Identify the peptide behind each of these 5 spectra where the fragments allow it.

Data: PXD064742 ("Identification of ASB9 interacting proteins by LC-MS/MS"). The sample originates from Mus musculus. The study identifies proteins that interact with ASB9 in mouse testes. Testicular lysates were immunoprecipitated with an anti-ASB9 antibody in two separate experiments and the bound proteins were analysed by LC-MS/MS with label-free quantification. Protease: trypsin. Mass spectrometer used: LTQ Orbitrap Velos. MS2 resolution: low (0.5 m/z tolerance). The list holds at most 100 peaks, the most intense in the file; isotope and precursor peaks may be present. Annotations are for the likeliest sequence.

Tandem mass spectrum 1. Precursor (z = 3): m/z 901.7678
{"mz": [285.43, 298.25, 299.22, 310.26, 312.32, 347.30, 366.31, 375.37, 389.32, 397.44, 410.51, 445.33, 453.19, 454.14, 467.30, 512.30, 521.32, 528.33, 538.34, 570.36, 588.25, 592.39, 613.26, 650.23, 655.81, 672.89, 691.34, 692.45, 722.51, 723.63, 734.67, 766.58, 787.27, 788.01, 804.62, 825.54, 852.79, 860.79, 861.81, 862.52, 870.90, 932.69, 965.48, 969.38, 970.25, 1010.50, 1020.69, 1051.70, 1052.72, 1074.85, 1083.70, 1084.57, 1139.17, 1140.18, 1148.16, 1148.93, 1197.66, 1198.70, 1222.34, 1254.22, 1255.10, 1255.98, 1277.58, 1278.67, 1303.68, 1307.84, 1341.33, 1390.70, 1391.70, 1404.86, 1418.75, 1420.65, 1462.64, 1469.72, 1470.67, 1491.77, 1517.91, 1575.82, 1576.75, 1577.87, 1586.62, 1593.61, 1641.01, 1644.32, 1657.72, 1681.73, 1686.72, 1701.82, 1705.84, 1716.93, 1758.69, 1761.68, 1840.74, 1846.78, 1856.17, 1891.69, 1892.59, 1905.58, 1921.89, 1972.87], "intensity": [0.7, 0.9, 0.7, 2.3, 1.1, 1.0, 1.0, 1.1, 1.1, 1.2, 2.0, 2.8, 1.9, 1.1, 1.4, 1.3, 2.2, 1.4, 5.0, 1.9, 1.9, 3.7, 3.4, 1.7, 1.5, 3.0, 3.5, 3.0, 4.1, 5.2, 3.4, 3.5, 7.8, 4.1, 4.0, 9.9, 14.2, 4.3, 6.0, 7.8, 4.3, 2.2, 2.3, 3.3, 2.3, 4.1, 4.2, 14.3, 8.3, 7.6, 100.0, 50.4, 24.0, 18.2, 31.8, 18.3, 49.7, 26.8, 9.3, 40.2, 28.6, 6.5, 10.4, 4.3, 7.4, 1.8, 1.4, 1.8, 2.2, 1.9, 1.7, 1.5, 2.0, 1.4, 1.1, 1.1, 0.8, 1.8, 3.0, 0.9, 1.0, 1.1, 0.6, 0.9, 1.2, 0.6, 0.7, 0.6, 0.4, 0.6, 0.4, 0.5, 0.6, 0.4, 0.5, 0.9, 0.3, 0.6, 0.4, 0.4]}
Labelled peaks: 445.33 y7 2+, 969.38 y16 2+, 1083.70 y18 2+ +PM, 1148.16 y19 2+ +E, 1197.66 y20 2+ +V, 1254.22 y21 2+ +I, 310.26 b3 +PVI, 538.34 b5 +VE, 766.58 b7 +PM, 1139.17 y19-H2O 2+
Sequence: PVIVEPMEQFDDEDGLPEKLM(ox)QK
Match confidence: 98%
Molecular formula: C118H187N27O41S2
Share of listed intensity explained: 41%
Protein match: Paraspeckle component 1 (Pspc1, Q8R326)
Protein positions: 228-250

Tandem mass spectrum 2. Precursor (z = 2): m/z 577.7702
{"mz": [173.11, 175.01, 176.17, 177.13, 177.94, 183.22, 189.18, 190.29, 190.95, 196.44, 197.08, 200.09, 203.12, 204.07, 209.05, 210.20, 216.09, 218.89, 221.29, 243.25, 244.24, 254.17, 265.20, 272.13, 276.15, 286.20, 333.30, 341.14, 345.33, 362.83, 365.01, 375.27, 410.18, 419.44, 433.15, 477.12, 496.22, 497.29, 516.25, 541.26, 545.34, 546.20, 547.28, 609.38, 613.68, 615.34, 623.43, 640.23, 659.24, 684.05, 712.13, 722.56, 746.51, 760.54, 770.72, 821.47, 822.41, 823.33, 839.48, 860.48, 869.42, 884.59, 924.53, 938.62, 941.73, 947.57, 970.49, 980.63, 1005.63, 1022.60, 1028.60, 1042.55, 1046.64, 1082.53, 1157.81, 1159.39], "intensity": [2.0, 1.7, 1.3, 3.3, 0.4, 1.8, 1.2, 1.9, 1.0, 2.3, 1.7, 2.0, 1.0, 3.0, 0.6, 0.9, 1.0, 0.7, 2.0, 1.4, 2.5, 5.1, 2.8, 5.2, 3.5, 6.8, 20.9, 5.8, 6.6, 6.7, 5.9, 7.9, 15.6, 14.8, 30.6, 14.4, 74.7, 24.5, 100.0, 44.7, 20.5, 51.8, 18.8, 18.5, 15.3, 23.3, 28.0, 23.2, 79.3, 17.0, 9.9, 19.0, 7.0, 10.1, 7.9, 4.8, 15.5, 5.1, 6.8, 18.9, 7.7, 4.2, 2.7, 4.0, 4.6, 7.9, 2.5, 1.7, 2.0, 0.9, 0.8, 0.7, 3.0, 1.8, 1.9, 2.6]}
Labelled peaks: 276.15 y2 +TR, 333.30 y3 +G, 496.22 y4 +Y, 609.38 y5 +I, 722.56 y6 +L, 869.42 y7 +M(ox), 286.20 b3 +C(pyrocam)AA, 433.15 b4 +M(ox), 546.20 b5 +L, 659.24 b6 +I, 822.41 b7 +Y, 197.08 b2-H2O, 497.29 y4 13C, 547.28 b5 13C, 823.33 b7 13C
Sequence: C(pyrocam)AAM(ox)LIYGTR
Match confidence: 70%

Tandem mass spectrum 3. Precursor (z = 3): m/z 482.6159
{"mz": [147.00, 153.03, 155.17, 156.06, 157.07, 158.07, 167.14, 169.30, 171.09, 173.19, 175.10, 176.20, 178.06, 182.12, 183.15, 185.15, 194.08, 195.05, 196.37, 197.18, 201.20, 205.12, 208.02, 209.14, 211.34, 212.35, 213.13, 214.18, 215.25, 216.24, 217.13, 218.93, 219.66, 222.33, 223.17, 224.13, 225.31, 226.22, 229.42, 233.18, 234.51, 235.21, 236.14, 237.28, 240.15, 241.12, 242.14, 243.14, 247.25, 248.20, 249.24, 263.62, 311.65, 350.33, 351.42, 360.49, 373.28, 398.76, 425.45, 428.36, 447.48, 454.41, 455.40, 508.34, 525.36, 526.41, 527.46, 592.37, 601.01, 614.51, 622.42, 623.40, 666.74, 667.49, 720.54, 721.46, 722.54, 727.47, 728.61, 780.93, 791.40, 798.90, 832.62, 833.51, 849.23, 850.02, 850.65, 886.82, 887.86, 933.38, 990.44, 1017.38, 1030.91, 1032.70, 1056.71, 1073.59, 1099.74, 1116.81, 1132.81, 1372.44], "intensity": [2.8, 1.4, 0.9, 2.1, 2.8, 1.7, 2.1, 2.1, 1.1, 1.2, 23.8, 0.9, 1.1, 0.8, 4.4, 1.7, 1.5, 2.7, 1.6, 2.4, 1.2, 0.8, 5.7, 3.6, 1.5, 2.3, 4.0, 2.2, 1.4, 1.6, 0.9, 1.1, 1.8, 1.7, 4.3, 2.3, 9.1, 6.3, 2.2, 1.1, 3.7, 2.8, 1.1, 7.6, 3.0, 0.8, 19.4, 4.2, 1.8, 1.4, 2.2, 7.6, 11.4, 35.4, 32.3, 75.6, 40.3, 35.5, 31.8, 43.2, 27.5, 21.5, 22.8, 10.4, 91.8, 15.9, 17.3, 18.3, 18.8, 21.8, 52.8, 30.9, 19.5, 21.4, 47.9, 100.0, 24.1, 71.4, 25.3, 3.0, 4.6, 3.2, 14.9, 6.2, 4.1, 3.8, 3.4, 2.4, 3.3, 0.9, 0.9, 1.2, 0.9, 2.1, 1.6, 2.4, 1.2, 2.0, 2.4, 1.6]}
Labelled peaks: 175.10 y1 +R, 428.36 y3 +PR, 525.36 y4 +P, 622.42 y5 +P, 311.65 y5 2+, 360.49 y6 2+ +P, 832.62 y7 +L, 373.28 y10 3+ +GR(me)G, 666.74 y12 2+ +SE, 727.47 b7, 508.34 y4-NH3, 183.15 b2-H2O, 614.51 b6 or y11-H2O 2+, 526.41 y4 13C, 728.61 b7 13C, 833.51 y7 13C
Sequence: LSEGR(me)GLPPPPRR
Match confidence: 80%

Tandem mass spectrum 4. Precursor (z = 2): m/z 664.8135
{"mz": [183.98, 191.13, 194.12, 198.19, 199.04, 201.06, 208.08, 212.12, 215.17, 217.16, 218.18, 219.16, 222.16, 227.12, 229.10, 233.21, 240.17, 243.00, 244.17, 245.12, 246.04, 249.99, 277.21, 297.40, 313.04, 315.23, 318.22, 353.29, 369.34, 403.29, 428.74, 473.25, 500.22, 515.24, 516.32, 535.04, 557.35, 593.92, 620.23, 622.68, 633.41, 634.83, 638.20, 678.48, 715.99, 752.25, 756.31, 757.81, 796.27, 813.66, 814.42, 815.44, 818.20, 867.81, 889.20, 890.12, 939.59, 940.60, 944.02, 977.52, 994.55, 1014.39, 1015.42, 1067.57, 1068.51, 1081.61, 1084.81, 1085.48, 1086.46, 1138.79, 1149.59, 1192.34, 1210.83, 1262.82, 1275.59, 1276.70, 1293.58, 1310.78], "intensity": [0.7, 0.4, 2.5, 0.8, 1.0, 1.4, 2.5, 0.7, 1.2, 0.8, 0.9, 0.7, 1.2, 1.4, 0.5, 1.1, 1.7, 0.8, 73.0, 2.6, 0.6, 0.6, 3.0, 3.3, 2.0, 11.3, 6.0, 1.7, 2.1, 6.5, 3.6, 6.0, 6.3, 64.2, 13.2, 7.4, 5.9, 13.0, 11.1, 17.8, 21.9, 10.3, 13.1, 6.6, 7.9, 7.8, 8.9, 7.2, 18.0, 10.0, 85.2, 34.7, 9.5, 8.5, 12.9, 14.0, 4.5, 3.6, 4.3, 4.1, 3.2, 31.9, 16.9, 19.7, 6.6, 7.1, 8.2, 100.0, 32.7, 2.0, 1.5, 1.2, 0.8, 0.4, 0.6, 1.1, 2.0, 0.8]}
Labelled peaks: 244.17 y2 +PQ, 315.23 y3 +A, 515.24 y5 +SL, 678.48 y6 +Y, 939.59 y8 +TC(cam), 277.21 b2 +FE, 814.42 b6, 1014.39 b8 +SL, 1085.48 b9 +A, 473.25 b4-H2O, 633.41 b5-H2O, 796.27 b6-H2O, 1067.57 b9-H2O, 516.32 y5 13C, 815.44 b6 13C, 1015.42 b8 13C, 1068.51 b9-H2O 13C, 1086.46 b9 13C
Sequence: FELTC(cam)YSLAPQ
Match confidence: 99%
Molecular formula: C60H89N13O19S
Share of listed intensity explained: 68%
Protein match: Argininosuccinate synthase (Ass1, P16460)
Protein positions: 128-138

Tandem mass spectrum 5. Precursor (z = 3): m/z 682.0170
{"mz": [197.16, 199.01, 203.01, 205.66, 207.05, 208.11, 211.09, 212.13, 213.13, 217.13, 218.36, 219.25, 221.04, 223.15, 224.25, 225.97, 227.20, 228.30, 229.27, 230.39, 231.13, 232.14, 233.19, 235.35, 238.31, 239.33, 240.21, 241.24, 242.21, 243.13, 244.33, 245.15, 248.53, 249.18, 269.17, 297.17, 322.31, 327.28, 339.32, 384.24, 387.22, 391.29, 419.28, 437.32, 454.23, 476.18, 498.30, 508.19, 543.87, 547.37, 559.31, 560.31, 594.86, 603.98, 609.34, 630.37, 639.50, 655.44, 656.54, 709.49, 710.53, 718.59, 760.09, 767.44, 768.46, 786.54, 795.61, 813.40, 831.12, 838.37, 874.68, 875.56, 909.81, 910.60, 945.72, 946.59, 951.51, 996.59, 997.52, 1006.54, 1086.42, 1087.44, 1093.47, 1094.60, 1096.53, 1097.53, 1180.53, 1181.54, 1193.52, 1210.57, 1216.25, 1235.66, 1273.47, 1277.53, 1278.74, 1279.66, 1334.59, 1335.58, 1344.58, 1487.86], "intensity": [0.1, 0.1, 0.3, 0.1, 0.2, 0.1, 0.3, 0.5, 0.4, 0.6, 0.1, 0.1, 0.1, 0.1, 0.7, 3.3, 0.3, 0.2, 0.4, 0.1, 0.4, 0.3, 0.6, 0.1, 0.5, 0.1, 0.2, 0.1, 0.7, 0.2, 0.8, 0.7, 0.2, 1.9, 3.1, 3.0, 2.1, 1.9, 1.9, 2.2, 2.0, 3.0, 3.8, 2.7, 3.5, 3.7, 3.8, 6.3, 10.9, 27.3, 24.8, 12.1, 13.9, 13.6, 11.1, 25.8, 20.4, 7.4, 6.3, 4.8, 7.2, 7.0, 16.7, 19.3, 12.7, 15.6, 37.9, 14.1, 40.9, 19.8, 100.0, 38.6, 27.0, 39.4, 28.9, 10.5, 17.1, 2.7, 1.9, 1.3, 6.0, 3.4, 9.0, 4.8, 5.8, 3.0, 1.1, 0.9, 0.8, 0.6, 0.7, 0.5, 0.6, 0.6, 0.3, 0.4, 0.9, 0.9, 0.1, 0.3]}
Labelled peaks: 419.28 y4, 391.29 y7 2+ +KSF, 996.59 y9 +QS, 767.44 y14 2+, 831.12 y15 2+ +Q, 813.40 b15 2+, 997.52 y9 13C
Sequence: LPGNQIFGYGQSKSFSQGK isolated at M+1
Match confidence: 60%